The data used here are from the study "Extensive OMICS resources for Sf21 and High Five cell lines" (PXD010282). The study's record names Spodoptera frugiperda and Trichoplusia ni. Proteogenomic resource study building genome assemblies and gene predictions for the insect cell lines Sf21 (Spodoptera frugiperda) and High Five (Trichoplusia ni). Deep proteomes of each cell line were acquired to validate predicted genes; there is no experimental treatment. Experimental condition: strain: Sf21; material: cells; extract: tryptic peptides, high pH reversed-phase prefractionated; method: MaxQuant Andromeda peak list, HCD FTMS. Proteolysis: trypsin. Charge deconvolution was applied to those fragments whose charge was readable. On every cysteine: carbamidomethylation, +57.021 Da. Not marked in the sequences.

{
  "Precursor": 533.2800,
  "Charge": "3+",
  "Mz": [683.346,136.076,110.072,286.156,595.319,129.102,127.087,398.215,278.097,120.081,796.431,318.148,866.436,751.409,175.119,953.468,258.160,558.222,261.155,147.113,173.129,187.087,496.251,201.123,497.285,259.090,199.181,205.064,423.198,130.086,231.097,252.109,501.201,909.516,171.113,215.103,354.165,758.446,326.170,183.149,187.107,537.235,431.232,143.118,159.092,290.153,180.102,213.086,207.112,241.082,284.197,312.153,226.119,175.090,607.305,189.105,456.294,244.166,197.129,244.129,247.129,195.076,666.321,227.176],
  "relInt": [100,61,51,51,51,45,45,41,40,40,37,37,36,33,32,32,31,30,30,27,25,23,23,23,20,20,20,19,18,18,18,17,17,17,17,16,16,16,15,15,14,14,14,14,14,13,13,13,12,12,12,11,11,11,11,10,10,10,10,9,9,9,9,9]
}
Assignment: EEIM(ox)GLLIGEVHNK (secure)
Modifications: oxidation on M4 | Formula: C69H116N18O23S | Precursor error: +0.0 ppm | Matched intensity: 40% | Backbone bonds with an ion: 8 of 13 | Taxon: Spodoptera frugiperda | Precursor neutral mass: 1596.818 Da | Residues whose order the peaks leave open: I3-L6, G9-E10
Fragment annotation: 110.072 -> immonium H, 129.102 -> y1-H2O, 130.086 -> y1-NH3, 147.113 -> y1, 231.097 -> a2, 241.082 -> b2-H2O, 244.129 -> y2-NH3, 259.090 -> b2, 261.155 -> y2, 284.197 -> internal GLL, 318.148 -> internal IM(ox)G, 354.165 -> b3-H2O, 398.215 -> y3, 423.198 -> internal GEVH, 431.232 -> internal IM(ox)GL, 497.285 -> y4, 501.201 -> b4-H2O, 558.222 -> b5-H2O, 666.321 -> y6-NH3, 683.346 -> y6, 796.431 -> y7, 909.516 -> y8